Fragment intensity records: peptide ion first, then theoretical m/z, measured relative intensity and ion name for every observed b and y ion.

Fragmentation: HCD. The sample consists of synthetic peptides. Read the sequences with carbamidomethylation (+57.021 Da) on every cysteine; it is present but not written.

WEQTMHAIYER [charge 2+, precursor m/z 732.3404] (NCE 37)
175.119	579	y1
304.162	40	y2
316.129	290	b2
394.706	250	y6^2
444.188	90	b3
460.226	40	y7^2
467.225	330	y3
580.309	430	y4
639.301	90	y10^2
651.346	959	y5
788.405	999	y6
813.335	30	b6
919.445	569	y7
1020.493	659	y8
1148.552	500	y9
1277.594	210	y10

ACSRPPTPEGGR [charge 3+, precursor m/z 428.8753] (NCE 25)
232.075	120	b2
258.132	230	y5^2
286.634	40	b5^2
289.162	60	y3
335.160	20	b6^2
385.684	70	b7^2
405.709	20	y8^2
418.204	40	y4
475.208	20	b4
483.759	40	y9^2
515.257	330	y5
527.275	999	y10^2
607.291	220	y11^2
616.305	10	y6
770.361	80	b7
810.410	30	y8

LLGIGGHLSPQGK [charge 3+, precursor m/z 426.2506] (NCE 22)
204.134	20	y2
227.175	110	b2
284.197	10	b3
383.714	10	y7^2
412.225	10	y8^2
429.246	20	y4
440.735	100	y9^2
497.277	30	y10^2
516.278	30	y5
525.788	999	y11^2
582.330	200	y12^2
629.362	20	y6
880.464	10	y9

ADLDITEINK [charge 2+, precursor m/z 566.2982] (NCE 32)
147.113	220	y1
187.071	460	b2
261.156	679	y2
300.155	310	b3
374.240	390	y3
415.182	380	b4
473.266	20	y8^2
503.282	250	y4
528.266	50	b5
604.330	979	y5
717.414	599	y6
832.441	999	y7
945.525	300	y8
1060.552	80	y9

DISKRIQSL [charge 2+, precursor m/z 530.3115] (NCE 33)
132.102	57	y1
219.134	115	y2
229.118	161	b2
316.150	23	b3
347.193	23	y3
372.740	34	y6^2
416.256	333	y7^2
421.248	46	b7^2
464.764	34	b8^2
472.798	161	y8^2
600.346	57	b5
616.378	138	y5
713.430	34	b6
744.473	149	y6
831.505	999	y7
841.489	92	b7

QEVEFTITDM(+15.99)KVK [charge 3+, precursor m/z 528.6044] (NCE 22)
147.113	60	y1
246.181	20	y2
258.108	80	b2
261.159	50	y4^2
318.673	20	y5^2
357.177	20	b3
369.197	150	y6^2
425.739	130	y7^2
476.263	290	y8^2
486.219	20	b4
521.312	40	y4
549.797	699	y9^2
614.318	999	y10^2
633.288	30	b5
636.339	90	y5
663.852	679	y11^2
719.350	50	b12^2
728.374	60	y12^2
734.336	70	b6
737.386	290	y6
850.470	60	y7
951.518	20	y8

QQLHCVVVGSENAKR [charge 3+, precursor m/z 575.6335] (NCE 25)
175.119	102	y1
244.651	41	y4^2
257.124	61	b2
303.214	20	y2
309.172	20	y5^2
334.153	41	b5^2
352.688	102	y6^2
374.251	20	y3
381.199	265	y7^2
383.687	224	b6^2
430.733	367	y8^2
433.221	306	b7^2
480.267	82	y9^2
482.755	102	b8^2
488.294	122	y4
511.266	41	b9^2
529.801	41	y10^2
609.817	163	y11^2
617.337	102	y5
667.298	41	b5
676.325	20	b12^2
678.346	224	y12^2
704.369	204	y6
734.888	306	y13^2
761.390	999	y7
766.366	143	b6
798.917	20	y14^2
860.458	550	y8
865.435	204	b7
959.527	143	y9
964.503	20	b8